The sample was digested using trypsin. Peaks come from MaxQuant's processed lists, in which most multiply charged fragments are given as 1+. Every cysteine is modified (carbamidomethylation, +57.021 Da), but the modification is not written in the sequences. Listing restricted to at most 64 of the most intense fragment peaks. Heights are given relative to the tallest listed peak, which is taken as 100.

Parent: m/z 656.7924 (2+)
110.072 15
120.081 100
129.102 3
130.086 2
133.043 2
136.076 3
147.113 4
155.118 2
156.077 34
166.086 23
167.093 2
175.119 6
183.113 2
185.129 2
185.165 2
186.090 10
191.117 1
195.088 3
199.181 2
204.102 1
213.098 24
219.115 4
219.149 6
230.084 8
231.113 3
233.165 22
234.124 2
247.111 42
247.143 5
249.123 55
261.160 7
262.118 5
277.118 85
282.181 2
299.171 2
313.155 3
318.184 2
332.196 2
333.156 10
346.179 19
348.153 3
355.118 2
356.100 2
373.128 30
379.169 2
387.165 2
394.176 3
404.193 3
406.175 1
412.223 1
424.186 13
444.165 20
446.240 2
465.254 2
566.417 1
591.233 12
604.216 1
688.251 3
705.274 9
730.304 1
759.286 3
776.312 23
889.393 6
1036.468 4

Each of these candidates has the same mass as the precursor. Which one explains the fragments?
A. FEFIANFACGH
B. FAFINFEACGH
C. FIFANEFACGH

A, sequence FEFIANFACGH. Matched b and y ion counts: 11 for A, 5 for B and 6 for C.

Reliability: 99%
Peak assignments:
mz,ion
156.077,y(1)
213.098,y(2)
373.128,y(3)
444.165,y(4)
591.233,y(5)
705.274,y(6)
776.312,y(7)
889.393,y(8)
1036.468,y(9)
277.118,b(2)
424.186,b(3)
195.088,y(2)-H2O
355.118,y(3)-H2O
688.251,y(6)-NH3
759.286,y(7)-NH3
406.175,b(3)-H2O
249.123,a(2)
185.129,internal IA
233.165,internal FI-CO
234.124,internal NF-CO
261.160,internal FI
262.118,internal NF
299.171,internal IAN
332.196,internal FIA
333.156,internal ANF
404.193,internal ANFA
446.240,internal FIAN
110.072,imm. H
120.081,imm. F
133.043,imm. C(cam)